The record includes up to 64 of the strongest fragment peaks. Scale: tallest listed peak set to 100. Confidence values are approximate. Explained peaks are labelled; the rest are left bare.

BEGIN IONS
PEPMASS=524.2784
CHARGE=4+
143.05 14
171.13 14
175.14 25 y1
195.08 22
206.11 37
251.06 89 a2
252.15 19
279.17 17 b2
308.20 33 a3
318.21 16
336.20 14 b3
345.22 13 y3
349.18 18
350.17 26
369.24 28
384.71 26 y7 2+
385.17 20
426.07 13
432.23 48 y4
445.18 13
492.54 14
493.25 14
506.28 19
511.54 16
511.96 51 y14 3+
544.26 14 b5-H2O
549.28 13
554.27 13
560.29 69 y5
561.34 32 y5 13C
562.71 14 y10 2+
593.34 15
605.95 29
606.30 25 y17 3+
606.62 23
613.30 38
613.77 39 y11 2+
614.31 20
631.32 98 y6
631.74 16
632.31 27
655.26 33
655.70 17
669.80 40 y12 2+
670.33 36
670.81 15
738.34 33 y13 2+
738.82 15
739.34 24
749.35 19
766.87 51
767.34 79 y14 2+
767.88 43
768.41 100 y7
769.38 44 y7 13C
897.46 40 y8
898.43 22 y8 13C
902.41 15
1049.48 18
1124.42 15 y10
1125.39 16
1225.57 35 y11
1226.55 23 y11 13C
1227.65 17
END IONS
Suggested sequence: MFGLIGHLTNLEHAQSVAR (confidence 0.99)
Mods: none
Mass error: +0.2 ppm
Matched intensity: 56%
Cleavages seen: 14 of 18
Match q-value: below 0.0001
Organism: Trichodesmium erythraeum

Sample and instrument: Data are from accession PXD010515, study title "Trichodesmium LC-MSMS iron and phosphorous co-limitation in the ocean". Source organism: Trichodesmium erythraeum IMS101. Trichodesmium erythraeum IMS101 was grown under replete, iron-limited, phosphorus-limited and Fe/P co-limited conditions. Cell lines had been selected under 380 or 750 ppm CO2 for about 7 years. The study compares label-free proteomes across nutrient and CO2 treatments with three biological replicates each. The protease here was trypsin. Data were collected on Orbitrap Fusion. Fragments were measured at unit resolution, so match them within 0.5 m/z.